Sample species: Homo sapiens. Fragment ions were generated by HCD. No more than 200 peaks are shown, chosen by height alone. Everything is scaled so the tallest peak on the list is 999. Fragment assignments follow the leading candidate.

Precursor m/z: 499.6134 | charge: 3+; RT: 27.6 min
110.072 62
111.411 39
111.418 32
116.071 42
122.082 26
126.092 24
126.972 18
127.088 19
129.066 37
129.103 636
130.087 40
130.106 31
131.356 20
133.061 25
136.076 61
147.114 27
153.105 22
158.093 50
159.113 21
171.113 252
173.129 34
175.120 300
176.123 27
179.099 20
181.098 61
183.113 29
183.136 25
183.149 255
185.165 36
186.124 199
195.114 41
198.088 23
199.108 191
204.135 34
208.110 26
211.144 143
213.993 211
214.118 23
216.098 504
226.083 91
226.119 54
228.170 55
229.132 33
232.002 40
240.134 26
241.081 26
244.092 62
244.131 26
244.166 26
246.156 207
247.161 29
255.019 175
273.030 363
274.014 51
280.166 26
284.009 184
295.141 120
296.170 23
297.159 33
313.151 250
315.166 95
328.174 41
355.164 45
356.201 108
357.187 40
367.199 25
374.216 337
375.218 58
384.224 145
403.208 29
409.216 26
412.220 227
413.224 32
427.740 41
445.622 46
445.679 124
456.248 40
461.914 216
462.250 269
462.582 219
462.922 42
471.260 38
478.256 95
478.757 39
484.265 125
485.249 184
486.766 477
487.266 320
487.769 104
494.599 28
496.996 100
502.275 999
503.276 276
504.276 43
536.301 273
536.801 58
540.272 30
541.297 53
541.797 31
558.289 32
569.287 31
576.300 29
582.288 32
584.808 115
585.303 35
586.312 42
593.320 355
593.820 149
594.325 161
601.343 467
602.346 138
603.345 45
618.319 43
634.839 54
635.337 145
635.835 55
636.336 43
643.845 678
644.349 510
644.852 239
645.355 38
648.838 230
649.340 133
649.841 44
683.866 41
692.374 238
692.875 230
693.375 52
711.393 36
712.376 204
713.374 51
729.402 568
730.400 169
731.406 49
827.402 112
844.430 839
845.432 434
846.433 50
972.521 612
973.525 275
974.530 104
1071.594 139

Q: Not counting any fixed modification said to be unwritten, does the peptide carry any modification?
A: None to report.

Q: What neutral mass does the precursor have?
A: The expression (m/z − 1.00728) × 3 evaluates to 1495.818 Da.

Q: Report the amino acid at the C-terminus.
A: Arginine (R).

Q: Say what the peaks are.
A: 158.093 = y1-NH3, 171.113 = internal PT-CO, 175.120 = y1, 176.123 = y1 isotope, 179.099 = y3-NH3 2+, 181.098 = internal PT-H2O, 183.149 = a2, 186.124 = internal NV-CO, 198.088 = internal TN-H2O, 199.108 = internal PT, 211.144 = b2, 214.118 = internal NV, 216.098 = internal TN, 228.170 = internal VK, 229.132 = y2-NH3, 244.092 = internal DQ, 244.131 = internal KD, 246.156 = y2, 247.161 = y2 isotope, 295.141 = internal PTN-H2O, 297.159 = internal TNV-H2O, 313.151 = internal PTN, 315.166 = internal TNV, 357.187 = y3-NH3, 374.216 = y3, 375.218 = y3 isotope, 412.220 = internal PTNV, 413.224 = internal PTNV isotope, 461.914 = y12 3+, 462.250 = y12 3+ isotope, 462.582 = y12 3+ 2nd isotope, 471.260 = internal VKDQ, 478.256 = y8-NH3 2+, 478.757 = y8-NH3 2+ isotope, 484.265 = y4-H2O, 485.249 = y4-NH3, 486.766 = y8 2+, 487.266 = y8 2+ isotope, 487.769 = y8 2+ 2nd isotope, 502.275 = y4, 503.276 = y4 isotope, 504.276 = y4 2nd isotope, 536.301 = y9 2+, 536.801 = y9 2+ isotope, 584.808 = y10-NH3 2+, 593.320 = y10 2+, 593.820 = y10 2+ isotope, 594.325 = y10 2+ 2nd isotope, 601.343 = y5, 602.346 = y5 isotope, 603.345 = y5 2nd isotope, 634.839 = y11-H2O 2+, 635.337 = y11-NH3 2+, 635.835 = y11-NH3 2+ isotope, 636.336 = y11-NH3 2+ 2nd isotope, 643.845 = y11 2+, 644.349 = y11 2+ isotope, 644.852 = y11 2+ 2nd isotope, 645.355 = y11 2+ 3rd isotope, 692.374 = y12 2+, 692.875 = y12 2+ isotope, 693.375 = y12 2+ 2nd isotope, 712.376 = y6-NH3, 713.374 = y6-NH3 isotope, 729.402 = y6, 730.400 = y6 isotope, 731.406 = y6 2nd isotope, 827.402 = y7-NH3, 844.430 = y7, 845.432 = y7 isotope, 846.433 = y7 2nd isotope, 972.521 = y8, 973.525 = y8 isotope, 974.530 = y8 2nd isotope, 1071.594 = y9

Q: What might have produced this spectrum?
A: LPTNVKDQVQQAR
P(correct): 99%